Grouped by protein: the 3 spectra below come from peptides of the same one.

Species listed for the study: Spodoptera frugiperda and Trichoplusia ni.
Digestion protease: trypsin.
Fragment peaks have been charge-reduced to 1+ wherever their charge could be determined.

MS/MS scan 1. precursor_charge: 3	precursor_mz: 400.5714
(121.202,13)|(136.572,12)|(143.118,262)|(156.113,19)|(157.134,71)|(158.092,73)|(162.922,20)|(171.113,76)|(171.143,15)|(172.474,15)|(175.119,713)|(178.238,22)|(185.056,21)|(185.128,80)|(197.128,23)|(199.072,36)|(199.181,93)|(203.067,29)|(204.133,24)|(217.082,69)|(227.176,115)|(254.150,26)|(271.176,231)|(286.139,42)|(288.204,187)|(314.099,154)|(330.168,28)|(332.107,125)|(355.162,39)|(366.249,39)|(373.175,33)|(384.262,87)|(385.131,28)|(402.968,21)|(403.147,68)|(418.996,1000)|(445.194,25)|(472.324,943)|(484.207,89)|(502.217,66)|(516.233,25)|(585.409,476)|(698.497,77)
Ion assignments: 175.119 is y1, 288.204 is y2, 472.324 is y4, 585.409 is y5, 698.497 is y6, 171.113 is b2, 286.139 is b3, 373.175 is b4, 502.217 is b5, 158.092 is y1-NH3, 271.176 is y2-NH3, 384.262 is y3-NH3, 355.162 is b4-H2O, 484.207 is b5-H2O, 143.118 is a2, 157.134 is internal LA-CO, 185.056 is internal DS-H2O, 185.128 is internal LA, 199.072 is internal SE-H2O, 199.181 is internal IL-CO, 203.067 is internal DS, 217.082 is internal SE, 227.176 is internal IL, 314.099 is internal DSE-H2O, 330.168 is internal SEI, 332.107 is internal DSE, 445.194 is internal DSEI
Putative IDs:
  AVDSEILAILR: 99%

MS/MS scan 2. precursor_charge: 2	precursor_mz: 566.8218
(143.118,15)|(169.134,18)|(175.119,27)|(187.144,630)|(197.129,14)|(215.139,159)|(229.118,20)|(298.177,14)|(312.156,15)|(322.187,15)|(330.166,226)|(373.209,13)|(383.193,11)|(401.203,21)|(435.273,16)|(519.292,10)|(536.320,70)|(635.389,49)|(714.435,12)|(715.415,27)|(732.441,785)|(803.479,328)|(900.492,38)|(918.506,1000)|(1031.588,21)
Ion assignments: 175.119 is y1, 322.187 is y2, 435.273 is y3, 536.320 is y4, 635.389 is y5, 732.441 is y6, 803.479 is y7, 918.506 is y8, 1031.588 is y9, 215.139 is b2, 330.166 is b3, 401.203 is b4, 519.292 is y4-NH3, 714.435 is y6-H2O, 715.415 is y6-NH3, 900.492 is y8-H2O, 197.129 is b2-H2O, 312.156 is b3-H2O, 383.193 is b4-H2O, 187.144 is a2, 373.209 is a4, 229.118 is internal LD, 298.177 is internal PVT
Putative IDs:
  TLDAPVTLFR: 99%

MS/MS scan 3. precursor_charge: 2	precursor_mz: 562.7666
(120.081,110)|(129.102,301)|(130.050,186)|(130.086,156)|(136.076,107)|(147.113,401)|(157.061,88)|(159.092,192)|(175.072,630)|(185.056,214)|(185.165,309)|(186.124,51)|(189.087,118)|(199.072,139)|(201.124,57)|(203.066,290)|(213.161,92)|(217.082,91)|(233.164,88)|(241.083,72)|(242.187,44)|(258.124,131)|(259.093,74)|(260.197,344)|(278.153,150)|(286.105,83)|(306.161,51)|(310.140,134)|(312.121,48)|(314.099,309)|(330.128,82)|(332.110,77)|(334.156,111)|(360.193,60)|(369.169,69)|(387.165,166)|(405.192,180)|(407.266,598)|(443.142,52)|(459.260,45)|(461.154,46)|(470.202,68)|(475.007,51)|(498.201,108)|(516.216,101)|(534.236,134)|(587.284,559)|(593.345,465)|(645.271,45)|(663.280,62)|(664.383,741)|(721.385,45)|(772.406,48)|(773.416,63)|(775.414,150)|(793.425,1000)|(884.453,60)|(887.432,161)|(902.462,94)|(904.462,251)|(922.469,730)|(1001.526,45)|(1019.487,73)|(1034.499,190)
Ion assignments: 147.113 is y1, 260.197 is y2, 407.266 is y3, 593.345 is y4, 664.383 is y5, 793.425 is y6, 922.469 is y7, 203.066 is b2, 332.110 is b3, 461.154 is b4, 129.102 is y1-H2O, 130.086 is y1-NH3, 242.187 is y2-H2O, 775.414 is y6-H2O, 904.462 is y7-H2O, 185.056 is b2-H2O, 314.099 is b3-H2O, 443.142 is b4-H2O, 175.072 is a2, 189.087 is internal SE-CO, 199.072 is internal SE-H2O, 217.082 is internal SE, 241.083 is internal EE-H2O, 258.124 is internal AW, 259.093 is internal EE, 306.161 is internal WF-CO, 312.121 is internal EEA-H2O, 330.128 is internal EEA, 334.156 is internal WF, 387.165 is internal EAW, 405.192 is internal AWF, 534.236 is internal EAWF, 120.081 is imm F, 159.092 is imm W
Putative IDs:
  DSEEAWFIK: 99%

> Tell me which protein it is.
NADH dehydrogenase [ubiquinone] 1 beta subcomplex subunit 10 (LOC113491990, A0A7E5V9S9, Trichoplusia ni).

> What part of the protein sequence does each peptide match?
TLDAPVTLFR (24-33), AVDSEILAILR (80-90), DSEEAWFIK (117-125).

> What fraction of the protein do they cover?
Sequence coverage: 30/160 residues, 19%.